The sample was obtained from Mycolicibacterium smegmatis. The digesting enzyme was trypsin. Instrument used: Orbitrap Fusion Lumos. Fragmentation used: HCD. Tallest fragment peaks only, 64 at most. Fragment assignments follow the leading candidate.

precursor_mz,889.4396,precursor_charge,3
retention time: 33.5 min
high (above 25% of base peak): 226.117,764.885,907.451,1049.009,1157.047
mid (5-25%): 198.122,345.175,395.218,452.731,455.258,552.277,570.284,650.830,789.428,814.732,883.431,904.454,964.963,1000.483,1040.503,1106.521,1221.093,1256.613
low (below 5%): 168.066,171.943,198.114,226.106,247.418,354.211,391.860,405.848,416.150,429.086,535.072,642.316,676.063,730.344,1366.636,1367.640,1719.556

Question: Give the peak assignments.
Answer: [(789.43, "y7"), (395.22, "y7^2+"), (904.45, "y8 +D"), (452.73, "y8^2+"), (650.83, "y12^2+"), (764.89, "y14^2+ +VE"), (907.45, "y17^2+ +LGD"), (964.96, "y18^2+ +D"), (1000.48, "y19^2+ +A"), (1049.01, "y20^2+ +P"), (1106.52, "y21^2+ +D"), (1157.05, "y22^2+ +T"), (1221.09, "y23^2+ +K"), (1256.61, "y24^2+ +A"), (226.12, "b2 +(+57.02)-PA"), (354.21, "b3 +K"), (455.26, "b4 +T"), (570.28, "b5 +D"), (1366.64, "b13"), (642.32, "y12-NH3^2+"), (1040.50, "y20-NH3^2+"), (552.28, "b5-H2O"), (198.12, "a2"), (883.43, "parent-H2O^3+"), (345.18, "KTD internal"), (1367.64, "b13 isotope")]

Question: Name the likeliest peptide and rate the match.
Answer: (+57.02)-PAKTDPADLGDVEPLADDTASQARR
ID confidence: 0.90
Next best: none close

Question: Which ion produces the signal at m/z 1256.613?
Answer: The ion at m/z 1256.613 is y24^2+, corresponding to the last 24 residues (AKTDPADLGDVEPLADDTASQARR), charge 2+.